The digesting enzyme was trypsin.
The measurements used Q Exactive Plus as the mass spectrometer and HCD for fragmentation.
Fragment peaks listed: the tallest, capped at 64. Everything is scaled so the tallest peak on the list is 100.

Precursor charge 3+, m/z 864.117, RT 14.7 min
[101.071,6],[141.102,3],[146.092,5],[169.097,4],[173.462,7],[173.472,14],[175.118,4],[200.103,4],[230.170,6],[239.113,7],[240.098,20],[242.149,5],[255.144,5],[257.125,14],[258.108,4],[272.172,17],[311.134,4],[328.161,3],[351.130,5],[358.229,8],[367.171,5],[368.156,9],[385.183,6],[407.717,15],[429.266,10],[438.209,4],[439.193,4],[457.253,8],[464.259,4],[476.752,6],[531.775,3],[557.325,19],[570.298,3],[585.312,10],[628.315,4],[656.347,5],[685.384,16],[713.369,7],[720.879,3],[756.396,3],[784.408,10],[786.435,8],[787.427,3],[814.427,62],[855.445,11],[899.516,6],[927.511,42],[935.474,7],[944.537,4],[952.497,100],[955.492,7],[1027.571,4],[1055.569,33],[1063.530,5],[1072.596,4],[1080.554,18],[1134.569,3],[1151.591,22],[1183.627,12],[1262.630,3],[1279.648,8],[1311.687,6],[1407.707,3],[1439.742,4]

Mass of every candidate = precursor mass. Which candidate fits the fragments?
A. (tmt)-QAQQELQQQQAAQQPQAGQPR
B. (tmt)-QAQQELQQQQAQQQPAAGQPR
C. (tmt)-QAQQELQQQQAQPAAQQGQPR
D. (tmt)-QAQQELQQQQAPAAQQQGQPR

C ((tmt)-QAQQELQQQQAQPAAQQGQPR). Ion matches (b and y): 18 for A, 19 for B, 23 for C and 19 for D.

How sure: firm, 99%
Fragment annotation: {"Q immonium": 101.07, "int(PA-28)": 141.10, "int(PA)": 169.10, "y1": 175.12, "int(AQ)": 200.10, "whole tag": 230.17, "int(QE-18)": 240.10, "int(LQ)": 242.15, "y2-17": 255.14, "int(QQ)": 257.13, "int(QE)": 258.11, "y2": 272.17, "int(AQQ)": 328.16, "b1": 358.23, "int(QQQ)": 385.18, "b2": 429.27, "y4": 457.25, "y9^2": 476.75, "b3": 557.33, "y5": 585.31, "b4": 685.38, "y6": 713.37, "y7": 784.41, "a5": 786.44, "b5": 814.43, "y8": 855.45, "a6": 899.52, "b6": 927.51, "y9-17": 935.47, "y9": 952.50, "a7": 1027.57, "b7": 1055.57, "y10-17": 1063.53, "y10": 1080.55, "y11-17": 1134.57, "y11": 1151.59, "b8": 1183.63, "y12-17": 1262.63, "y12": 1279.65, "b9": 1311.69, "y13": 1407.71, "b10": 1439.74}